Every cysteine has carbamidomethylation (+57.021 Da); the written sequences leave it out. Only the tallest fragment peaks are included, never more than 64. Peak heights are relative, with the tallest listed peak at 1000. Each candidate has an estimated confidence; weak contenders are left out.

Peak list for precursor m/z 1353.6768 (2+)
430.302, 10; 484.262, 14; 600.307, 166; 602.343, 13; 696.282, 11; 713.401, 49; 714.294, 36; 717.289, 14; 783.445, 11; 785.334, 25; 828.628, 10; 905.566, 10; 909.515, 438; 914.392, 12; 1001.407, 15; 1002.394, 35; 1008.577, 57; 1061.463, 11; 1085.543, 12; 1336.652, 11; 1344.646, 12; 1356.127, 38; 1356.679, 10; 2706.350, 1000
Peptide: AESPEAEAESPLSSEALVPVLPAQER [high, 90%]
Mods: none; Chemical formula: C116H188N30O44; Precursor error: -0.2 ppm; Intensity explained: 89%; Cleavages seen: 7 of 25; Taxon: Mus musculus
Annotation: 600.31 -> y5, 713.40 -> y6, 909.52 -> y8, 1008.58 -> y9, 714.29 -> b7, 785.33 -> b8, 1001.41 -> b10, 696.28 -> b7-H2O, 1344.65 -> prec-H2O++, 2706.35 -> prec

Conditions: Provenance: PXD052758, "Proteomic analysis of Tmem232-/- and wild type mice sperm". The sample is from Mus musculus. Sample conditions: material: sperm from caudal epididymis; time: 8 weeks old; multiplexed genotypes: Tmem232 knockout and wild type. Protease: trypsin. Source instrument: timsTOF Pro. The software merged each recognised isotope cluster into one peak at charge 1.